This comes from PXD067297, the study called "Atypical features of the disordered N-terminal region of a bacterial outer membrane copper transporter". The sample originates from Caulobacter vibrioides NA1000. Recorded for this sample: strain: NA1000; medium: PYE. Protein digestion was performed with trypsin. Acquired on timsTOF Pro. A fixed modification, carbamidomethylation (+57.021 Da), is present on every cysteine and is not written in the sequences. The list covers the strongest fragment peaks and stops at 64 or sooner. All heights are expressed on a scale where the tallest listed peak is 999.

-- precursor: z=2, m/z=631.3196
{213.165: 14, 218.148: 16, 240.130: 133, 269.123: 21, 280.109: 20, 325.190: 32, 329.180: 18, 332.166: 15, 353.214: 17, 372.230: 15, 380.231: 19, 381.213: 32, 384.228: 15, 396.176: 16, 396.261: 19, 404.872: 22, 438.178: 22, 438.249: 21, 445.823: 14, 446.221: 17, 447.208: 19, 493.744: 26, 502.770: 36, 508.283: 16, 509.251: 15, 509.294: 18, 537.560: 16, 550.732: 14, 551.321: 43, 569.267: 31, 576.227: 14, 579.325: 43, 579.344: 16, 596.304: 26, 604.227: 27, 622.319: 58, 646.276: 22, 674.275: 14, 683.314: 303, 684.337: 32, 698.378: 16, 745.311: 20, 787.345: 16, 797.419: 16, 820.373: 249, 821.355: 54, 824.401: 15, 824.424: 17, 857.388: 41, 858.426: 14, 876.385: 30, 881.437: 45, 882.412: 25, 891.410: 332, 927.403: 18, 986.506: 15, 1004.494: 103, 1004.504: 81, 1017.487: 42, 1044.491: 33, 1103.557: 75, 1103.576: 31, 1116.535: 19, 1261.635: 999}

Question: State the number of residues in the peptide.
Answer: Peptide length = 13 residues.

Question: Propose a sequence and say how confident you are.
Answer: ASVLAHGGMGYAK
Confidence: high, 99%

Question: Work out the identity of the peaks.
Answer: 218.148 -> y2+; 381.213 -> y3+; 569.267 -> y5+; 683.314 -> y7+; 820.373 -> y8+; 891.410 -> y9+; 1004.494 -> y10+; 1103.557 -> y11+; 579.325 -> b6+; 824.401 -> b9+; 881.437 -> b10+; 1044.491 -> b11+; 240.130 -> b3-H2O+; 353.214 -> b4-H2O+; 622.319 -> precursor-H2O++; 1261.635 -> precursor+

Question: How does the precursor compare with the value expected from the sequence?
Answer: theoretical_mz=631.3215; error=-3.0 ppm.

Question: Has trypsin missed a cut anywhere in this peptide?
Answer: Missed sites: 0.

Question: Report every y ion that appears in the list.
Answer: y2, y3, y5, y7, y8, y9, y10 and y11.